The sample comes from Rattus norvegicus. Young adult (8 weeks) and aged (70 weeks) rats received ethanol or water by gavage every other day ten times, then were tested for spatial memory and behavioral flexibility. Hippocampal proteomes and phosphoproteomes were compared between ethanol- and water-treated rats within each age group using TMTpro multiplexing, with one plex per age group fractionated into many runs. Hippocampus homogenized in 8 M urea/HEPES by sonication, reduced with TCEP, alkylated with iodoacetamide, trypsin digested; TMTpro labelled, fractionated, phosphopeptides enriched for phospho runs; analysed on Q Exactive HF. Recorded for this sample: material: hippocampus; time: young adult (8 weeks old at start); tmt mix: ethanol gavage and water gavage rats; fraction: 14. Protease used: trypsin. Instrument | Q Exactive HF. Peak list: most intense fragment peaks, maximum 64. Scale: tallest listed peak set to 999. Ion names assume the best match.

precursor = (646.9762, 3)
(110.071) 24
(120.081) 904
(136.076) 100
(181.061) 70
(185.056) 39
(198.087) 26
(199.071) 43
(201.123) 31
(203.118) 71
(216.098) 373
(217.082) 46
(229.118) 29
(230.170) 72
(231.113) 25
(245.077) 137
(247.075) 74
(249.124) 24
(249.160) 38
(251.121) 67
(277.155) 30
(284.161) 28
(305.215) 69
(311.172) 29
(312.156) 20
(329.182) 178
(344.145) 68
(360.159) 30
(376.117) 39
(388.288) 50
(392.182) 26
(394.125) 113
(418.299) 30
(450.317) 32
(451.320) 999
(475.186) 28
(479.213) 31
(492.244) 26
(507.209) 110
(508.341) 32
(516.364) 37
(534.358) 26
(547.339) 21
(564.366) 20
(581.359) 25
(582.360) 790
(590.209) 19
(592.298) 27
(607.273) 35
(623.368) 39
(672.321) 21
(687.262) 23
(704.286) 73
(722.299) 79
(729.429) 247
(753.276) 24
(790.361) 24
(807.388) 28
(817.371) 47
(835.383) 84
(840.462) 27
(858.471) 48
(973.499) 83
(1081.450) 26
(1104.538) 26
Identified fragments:
m/z 451.320: y(1)+ +K[+304.2071]
m/z 582.360: y(2)+ +M
m/z 729.429: y(3)+ +F
m/z 858.471: y(4)+ +E
m/z 973.499: y(5)+ +D
m/z 1104.538: y(6)+ +M
m/z 216.098: b(2)+ +SQ
m/z 329.182: b(3)+ +L
m/z 492.244: b(4)+ +Y
m/z 607.273: b(5)+ +D
m/z 722.299: b(6)+ +D
m/z 835.383: b(7)+ +L
m/z 1081.450: b(9)+ +MD
m/z 840.462: y(4)-H2O+
m/z 198.087: b(2)-H2O+
m/z 199.071: b(2)-NH3+
m/z 311.172: b(3)-H2O+
m/z 312.156: b(3)-NH3+
m/z 704.286: b(6)-H2O+
m/z 817.371: b(7)-H2O+
m/z 807.388: a(7)+
m/z 201.123: int. DL-CO
m/z 217.082: int. DE-CO
m/z 229.118: int. DL
m/z 245.077: int. DE
m/z 247.075: int. MD
m/z 249.160: int. LY-CO
m/z 277.155: int. LY
m/z 344.145: int. DDL
m/z 360.159: int. DLM
m/z 376.117: int. MDE
m/z 392.182: int. LYD
m/z 394.125: int. YDD
m/z 475.186: int. DDLM
m/z 507.209: int. LYDD
m/z 120.081: imm. F
m/z 136.076: imm. Y
m/z 305.215: whole tag
ID: SQLYDDLMDEFMK[+304.2071]
Estimated probability: 0.99
Modified residues: a TMTpro tag on K13
Formula: C79[13C]7H132N16[15N]2O28S2
Monoisotopic mass: 1937.9075 Da
Share of listed intensity explained: 85%
Source protein: Malic enzyme (Me2, A0A0G2K502)
Position in protein: 242-254
Organism: Rattus norvegicus